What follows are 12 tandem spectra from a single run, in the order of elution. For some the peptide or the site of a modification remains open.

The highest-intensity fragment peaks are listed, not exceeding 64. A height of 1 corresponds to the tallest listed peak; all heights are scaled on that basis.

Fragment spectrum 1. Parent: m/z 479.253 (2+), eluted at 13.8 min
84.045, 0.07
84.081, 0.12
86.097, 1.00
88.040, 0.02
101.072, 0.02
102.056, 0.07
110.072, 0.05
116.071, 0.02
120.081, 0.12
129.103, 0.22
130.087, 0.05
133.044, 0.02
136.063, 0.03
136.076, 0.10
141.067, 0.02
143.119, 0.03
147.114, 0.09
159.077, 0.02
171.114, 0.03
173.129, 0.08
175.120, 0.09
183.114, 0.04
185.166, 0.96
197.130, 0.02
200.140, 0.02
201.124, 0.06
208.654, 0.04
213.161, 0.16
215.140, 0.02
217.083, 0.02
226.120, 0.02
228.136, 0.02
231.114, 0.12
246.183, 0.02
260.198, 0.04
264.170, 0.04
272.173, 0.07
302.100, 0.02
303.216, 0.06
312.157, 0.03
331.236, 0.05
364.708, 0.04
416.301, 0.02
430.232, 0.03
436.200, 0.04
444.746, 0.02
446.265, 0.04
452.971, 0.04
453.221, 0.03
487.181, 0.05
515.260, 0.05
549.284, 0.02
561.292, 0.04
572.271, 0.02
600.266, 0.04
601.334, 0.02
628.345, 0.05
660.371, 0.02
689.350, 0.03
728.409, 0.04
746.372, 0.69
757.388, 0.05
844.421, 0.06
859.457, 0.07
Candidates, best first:
* LSELNEPR (confidence 90%)
Backbone bonds with an ion: 6 of 7 | Observed mass: 956.491 Da | Peptide ends: one end was not made by the enzyme
Assignments: {"84.045": "E-H2O immonium", "86.097": "L/I immonium", "102.056": "E immonium", "173.129": "a2", "175.120": "y1", "183.114": "b2-H2O", "201.124": "b2", "272.173": "y2", "312.157": "b3-H2O", "515.260": "y4", "628.345": "y5", "757.388": "y6", "844.421": "y7"}

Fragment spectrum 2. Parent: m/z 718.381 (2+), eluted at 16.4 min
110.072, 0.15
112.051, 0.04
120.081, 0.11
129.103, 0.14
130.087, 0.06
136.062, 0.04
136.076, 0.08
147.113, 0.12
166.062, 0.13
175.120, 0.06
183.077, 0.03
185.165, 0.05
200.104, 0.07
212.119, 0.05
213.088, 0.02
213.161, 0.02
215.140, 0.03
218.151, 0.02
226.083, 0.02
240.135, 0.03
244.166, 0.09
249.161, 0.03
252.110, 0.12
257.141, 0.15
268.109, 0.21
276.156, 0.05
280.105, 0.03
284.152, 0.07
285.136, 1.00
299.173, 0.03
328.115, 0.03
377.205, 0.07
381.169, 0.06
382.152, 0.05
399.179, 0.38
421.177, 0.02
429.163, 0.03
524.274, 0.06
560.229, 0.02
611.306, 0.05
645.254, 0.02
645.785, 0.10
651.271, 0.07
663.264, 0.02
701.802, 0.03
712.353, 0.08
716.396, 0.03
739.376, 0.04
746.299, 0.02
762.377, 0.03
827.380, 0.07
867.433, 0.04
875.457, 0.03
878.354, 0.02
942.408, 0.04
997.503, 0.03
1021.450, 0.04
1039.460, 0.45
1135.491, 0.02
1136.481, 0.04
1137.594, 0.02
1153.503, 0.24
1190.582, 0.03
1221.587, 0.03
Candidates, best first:
* AQVYVLTKDEGGR (confidence 35%)
* other (confidence 65%)
Observed mass: 1434.747 Da
Assignments: {"136.076": "Y immonium", "175.120": "y1", "183.077": "b2-NH3", "200.104": "b2", "299.173": "b3", "762.377": "y7", "875.457": "y8", "1137.594": "y10"}

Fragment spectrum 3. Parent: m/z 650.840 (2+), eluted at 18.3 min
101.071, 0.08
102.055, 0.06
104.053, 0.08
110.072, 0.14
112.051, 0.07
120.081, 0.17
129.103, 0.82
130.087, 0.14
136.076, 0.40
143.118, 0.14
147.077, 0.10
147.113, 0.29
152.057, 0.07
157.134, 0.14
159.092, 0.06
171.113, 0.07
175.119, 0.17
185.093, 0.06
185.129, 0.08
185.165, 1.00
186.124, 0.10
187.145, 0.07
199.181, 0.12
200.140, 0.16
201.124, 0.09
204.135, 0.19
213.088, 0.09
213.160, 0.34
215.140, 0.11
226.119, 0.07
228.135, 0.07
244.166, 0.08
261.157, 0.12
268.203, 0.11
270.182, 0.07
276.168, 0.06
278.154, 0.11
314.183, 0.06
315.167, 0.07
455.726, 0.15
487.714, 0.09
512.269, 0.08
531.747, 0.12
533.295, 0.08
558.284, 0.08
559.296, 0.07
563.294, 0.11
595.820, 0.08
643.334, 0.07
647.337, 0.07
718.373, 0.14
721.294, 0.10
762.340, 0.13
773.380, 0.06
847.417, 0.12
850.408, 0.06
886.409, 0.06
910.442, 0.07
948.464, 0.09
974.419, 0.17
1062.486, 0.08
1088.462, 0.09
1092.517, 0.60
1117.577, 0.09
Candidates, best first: not identified
Observed mass: 1299.665 Da

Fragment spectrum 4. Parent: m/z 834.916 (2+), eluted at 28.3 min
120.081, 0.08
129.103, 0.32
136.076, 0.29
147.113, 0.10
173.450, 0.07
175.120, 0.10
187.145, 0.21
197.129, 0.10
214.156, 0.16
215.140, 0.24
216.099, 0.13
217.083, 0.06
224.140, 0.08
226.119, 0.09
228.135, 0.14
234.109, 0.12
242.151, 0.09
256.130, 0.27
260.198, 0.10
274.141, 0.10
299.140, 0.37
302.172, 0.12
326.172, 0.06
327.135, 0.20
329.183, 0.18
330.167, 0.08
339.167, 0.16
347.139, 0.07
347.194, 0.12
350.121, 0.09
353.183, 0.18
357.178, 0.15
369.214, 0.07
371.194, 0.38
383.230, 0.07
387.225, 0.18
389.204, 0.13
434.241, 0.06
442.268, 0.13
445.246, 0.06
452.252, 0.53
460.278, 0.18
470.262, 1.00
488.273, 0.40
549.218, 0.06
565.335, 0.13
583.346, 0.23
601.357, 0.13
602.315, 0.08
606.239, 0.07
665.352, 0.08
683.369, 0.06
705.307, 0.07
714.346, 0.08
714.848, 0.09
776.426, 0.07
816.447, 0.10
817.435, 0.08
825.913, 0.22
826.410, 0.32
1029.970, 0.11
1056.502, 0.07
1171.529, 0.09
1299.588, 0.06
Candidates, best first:
* QLKQDSESFSC(+57.02)VLK (confidence 90%)
Backbone bonds with an ion: 6 of 13 | Observed mass: 1667.817 Da | Peptide ends: one end was not made by the enzyme
Assignments: {"120.081": "F immonium", "129.103": "y1-H2O", "147.113": "y1", "214.156": "a2", "224.140": "b2-H2O", "242.151": "b2", "260.198": "y2", "714.346": "y12^2", "714.848": "y12^2 iso1", "825.913": "parent-H2O^2", "826.410": "parent-NH3^2", "1056.502": "y9", "1171.529": "y10", "1299.588": "y11"}

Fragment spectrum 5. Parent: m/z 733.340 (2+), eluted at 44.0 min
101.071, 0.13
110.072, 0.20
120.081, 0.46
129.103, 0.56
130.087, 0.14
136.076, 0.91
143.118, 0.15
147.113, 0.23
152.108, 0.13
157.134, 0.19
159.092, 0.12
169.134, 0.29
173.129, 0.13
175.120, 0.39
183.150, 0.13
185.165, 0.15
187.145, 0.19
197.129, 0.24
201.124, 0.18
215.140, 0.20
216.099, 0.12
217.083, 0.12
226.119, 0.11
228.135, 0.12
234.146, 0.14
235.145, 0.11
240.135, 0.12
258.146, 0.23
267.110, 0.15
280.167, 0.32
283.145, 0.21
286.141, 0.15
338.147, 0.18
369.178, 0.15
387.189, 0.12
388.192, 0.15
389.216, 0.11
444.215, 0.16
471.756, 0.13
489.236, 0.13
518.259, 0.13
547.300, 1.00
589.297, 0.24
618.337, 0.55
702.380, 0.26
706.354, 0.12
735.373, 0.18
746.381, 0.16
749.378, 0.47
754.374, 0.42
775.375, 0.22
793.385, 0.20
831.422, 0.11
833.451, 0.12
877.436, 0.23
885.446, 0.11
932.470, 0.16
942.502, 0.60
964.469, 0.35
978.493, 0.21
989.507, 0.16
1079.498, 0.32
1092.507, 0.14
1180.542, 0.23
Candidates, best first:
* N(+0.98)GLTDSQMAPFQR (confidence 98%)
Backbone bonds with an ion: 8 of 12 | Observed mass: 1464.665 Da
Assignments: {"101.071": "Q immonium", "120.081": "F immonium", "175.120": "y1", "258.146": "a3", "286.141": "b3", "369.178": "b4-H2O", "387.189": "b4", "547.300": "y4", "618.337": "y5", "749.378": "y6", "877.436": "y7", "964.469": "y8", "1079.498": "y9", "1180.542": "y10"}

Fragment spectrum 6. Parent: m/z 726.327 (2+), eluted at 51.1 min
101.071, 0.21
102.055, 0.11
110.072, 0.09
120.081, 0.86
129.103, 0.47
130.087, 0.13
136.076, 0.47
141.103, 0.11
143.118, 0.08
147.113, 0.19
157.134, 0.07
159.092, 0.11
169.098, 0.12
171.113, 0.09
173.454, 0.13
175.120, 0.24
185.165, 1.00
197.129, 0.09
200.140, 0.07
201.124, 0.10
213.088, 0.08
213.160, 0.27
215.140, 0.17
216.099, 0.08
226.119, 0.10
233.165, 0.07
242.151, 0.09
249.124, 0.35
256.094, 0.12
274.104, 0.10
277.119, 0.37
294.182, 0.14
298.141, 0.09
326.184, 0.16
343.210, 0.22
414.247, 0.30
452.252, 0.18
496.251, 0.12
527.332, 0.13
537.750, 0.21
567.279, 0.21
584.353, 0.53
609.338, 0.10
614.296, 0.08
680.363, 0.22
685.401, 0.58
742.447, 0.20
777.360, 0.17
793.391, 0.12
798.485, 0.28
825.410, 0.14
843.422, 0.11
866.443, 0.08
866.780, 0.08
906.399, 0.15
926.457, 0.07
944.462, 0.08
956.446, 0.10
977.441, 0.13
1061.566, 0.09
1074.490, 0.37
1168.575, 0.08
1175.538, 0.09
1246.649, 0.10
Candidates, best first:
* FETPAEYEYFR (confidence 99%)
Backbone bonds with an ion: 7 of 10 | Observed mass: 1450.639 Da | Peptide ends: one end was not made by the enzyme
Assignments: {"102.055": "E immonium", "120.081": "F immonium", "136.076": "Y immonium", "175.120": "y1", "249.124": "a2", "277.119": "b2", "298.141": "int. PAE", "537.750": "y8^2", "614.296": "y4", "777.360": "y5", "906.399": "y6", "977.441": "y7", "1074.490": "y8", "1175.538": "y9"}

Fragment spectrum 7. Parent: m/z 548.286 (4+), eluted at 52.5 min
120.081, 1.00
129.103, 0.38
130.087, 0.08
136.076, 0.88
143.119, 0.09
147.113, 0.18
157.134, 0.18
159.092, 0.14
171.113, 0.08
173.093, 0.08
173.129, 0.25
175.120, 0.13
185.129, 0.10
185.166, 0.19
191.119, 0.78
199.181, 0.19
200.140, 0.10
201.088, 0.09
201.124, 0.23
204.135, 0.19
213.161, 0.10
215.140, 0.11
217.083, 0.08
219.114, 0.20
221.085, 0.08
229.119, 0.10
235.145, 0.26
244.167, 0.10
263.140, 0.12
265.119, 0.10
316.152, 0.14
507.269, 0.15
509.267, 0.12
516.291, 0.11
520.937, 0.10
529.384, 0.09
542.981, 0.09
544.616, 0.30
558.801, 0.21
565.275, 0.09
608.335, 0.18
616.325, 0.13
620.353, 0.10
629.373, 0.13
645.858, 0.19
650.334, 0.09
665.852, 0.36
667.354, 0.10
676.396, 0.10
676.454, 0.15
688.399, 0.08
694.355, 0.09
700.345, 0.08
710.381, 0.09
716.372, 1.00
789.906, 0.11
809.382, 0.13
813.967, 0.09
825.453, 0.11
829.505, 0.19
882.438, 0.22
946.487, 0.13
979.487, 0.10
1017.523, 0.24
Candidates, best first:
* SGVTHFAAEN(+0.98)GEEALFIIRK (confidence 80%)
* other (confidence 20%)
Observed mass: 2189.115 Da
Assignments: {"120.081": "F immonium", "129.103": "y1-H2O", "130.087": "y1-NH3", "147.113": "y1", "200.140": "y3-NH3^2", "529.384": "y4", "645.858": "y11^2", "676.454": "y5", "700.345": "b7", "710.381": "y12^2"}

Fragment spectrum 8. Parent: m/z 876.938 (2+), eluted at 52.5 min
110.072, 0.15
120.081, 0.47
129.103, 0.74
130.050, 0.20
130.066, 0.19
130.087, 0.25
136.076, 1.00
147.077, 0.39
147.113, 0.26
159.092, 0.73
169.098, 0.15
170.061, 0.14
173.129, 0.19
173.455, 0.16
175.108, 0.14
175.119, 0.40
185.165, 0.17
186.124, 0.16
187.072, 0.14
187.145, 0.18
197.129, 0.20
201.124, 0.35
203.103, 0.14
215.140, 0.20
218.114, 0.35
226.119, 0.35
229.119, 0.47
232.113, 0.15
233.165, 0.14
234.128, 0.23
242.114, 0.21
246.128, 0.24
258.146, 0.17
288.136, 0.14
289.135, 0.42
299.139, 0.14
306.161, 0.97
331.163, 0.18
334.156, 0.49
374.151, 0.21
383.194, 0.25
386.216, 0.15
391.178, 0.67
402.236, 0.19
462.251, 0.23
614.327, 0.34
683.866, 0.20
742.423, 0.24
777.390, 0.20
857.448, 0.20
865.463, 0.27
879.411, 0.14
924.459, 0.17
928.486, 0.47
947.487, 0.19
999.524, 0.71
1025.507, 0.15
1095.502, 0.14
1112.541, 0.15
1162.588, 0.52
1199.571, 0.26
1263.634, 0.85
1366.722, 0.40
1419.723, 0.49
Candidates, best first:
* WFGVTYAADRPATVAQ (confidence 99%)
Backbone bonds with an ion: 10 of 15 | Observed mass: 1751.861 Da | Peptide ends: one end was not made by the enzyme
Assignments: {"120.081": "F immonium", "130.050": "y1-NH3", "136.076": "Y immonium", "147.077": "y1", "159.092": "W immonium", "169.098": "int. PA", "173.129": "int. VT-CO", "187.072": "int. AD", "201.124": "int. VT", "218.114": "y2", "258.146": "int. GVT", "306.161": "a2", "334.156": "b2", "391.178": "b3", "742.423": "y7", "857.448": "y8", "928.486": "y9", "999.524": "y10", "1162.588": "y11", "1263.634": "y12", "1419.723": "y14"}

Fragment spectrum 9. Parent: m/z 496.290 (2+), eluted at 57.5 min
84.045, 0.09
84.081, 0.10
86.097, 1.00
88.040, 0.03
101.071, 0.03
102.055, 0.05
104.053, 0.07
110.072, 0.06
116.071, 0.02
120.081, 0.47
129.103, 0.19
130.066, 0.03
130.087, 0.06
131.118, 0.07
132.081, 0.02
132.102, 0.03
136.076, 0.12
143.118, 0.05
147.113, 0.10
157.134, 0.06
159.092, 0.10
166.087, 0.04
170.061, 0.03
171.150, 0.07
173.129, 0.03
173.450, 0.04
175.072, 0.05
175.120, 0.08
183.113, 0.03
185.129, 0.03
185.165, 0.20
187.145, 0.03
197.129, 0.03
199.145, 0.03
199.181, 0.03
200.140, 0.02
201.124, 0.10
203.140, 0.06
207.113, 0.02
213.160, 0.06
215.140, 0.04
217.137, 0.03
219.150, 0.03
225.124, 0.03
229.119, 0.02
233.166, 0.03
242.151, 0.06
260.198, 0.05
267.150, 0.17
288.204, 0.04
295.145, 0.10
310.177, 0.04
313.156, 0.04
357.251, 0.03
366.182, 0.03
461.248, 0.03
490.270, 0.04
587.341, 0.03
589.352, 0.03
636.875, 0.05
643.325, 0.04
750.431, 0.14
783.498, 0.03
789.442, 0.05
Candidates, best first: no reliable match
Observed mass: 990.565 Da

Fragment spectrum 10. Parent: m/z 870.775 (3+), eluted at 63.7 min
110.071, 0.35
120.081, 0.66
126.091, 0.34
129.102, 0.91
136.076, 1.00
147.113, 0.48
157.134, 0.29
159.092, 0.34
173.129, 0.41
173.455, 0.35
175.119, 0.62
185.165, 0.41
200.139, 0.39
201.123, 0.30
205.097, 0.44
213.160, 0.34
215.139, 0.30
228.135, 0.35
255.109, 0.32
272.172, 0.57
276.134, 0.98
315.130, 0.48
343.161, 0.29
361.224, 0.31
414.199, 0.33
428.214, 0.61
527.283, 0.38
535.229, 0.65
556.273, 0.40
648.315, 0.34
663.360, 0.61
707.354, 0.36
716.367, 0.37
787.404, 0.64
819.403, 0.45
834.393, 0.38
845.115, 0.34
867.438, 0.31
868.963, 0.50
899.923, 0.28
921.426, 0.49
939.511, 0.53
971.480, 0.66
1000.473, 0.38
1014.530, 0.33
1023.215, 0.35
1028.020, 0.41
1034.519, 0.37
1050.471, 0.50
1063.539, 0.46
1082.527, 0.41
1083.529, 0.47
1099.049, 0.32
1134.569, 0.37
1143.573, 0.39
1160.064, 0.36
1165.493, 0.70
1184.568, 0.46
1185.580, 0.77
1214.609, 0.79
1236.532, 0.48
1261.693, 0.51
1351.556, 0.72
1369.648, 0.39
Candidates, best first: unassigned
Observed mass: 2609.303 Da

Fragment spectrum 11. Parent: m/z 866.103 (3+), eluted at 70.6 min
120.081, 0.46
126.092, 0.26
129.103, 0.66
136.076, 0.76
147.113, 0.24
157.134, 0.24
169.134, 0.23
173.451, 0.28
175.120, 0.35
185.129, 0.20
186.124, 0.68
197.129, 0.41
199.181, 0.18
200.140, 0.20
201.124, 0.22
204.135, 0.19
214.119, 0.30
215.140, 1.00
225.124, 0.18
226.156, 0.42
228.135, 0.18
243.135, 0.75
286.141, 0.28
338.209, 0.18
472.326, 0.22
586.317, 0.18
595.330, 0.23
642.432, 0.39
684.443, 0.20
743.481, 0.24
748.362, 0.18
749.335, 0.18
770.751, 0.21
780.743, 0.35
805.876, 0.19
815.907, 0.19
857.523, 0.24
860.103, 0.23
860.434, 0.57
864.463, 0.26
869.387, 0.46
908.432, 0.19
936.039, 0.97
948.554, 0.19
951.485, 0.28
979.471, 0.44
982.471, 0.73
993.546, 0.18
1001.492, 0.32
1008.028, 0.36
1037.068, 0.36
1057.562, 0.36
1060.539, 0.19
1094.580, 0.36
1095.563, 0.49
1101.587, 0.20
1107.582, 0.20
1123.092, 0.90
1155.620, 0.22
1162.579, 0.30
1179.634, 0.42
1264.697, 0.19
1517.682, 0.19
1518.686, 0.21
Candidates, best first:
* C(+39.99)LPKLEELKGDNDDENTGIAIIR (confidence 35%)
* other (confidence 65%)
Observed mass: 2595.287 Da
Assignments: {"175.120": "y1", "472.326": "y4", "595.330": "b5", "642.432": "y6", "743.481": "y7", "748.362": "b13^2", "780.743": "y21^3", "805.876": "b14^2", "815.907": "y15^2", "857.523": "y8", "860.103": "parent-H2O^3", "860.434": "parent-NH3^3", "1001.492": "y18^2", "1101.587": "y10"}

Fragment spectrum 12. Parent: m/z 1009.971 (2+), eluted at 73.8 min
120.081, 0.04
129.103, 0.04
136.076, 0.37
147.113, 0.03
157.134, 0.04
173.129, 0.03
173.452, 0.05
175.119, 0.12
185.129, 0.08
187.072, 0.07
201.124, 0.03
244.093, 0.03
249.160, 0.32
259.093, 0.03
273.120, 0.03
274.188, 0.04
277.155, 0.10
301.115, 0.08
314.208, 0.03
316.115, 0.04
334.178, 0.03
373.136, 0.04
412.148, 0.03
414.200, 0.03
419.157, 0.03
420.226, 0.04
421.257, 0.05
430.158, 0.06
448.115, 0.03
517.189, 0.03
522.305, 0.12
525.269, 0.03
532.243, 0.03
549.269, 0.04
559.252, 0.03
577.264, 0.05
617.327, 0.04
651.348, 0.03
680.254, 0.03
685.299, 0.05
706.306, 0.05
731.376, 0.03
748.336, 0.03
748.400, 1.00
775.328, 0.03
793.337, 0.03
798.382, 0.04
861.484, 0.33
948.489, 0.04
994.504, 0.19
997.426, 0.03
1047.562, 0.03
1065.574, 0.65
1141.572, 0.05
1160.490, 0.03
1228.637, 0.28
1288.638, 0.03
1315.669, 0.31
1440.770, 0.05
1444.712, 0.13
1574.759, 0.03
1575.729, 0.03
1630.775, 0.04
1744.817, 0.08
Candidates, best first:
* IAVC(+57.02)N(+0.98)GDFFPVLC(+57.02)GSAYK (confidence 95%)
Backbone bonds with an ion: 10 of 17 | Observed mass: 2017.927 Da
Assignments: {"120.081": "F immonium", "129.103": "y1-H2O", "136.076": "Y immonium", "147.113": "y1", "157.134": "a2", "185.129": "b2", "525.269": "y5", "559.252": "b5", "685.299": "y6", "798.382": "y7", "994.504": "y9", "1141.572": "y10", "1288.638": "y11", "1575.729": "y14"}

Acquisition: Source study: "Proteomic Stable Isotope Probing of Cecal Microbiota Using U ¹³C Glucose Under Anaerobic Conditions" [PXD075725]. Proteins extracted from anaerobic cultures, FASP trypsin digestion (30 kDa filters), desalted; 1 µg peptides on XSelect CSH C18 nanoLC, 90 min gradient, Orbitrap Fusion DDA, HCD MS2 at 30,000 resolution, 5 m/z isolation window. The sample was digested using trypsin. Instrument = Orbitrap Fusion Lumos; fragmentation = HCD.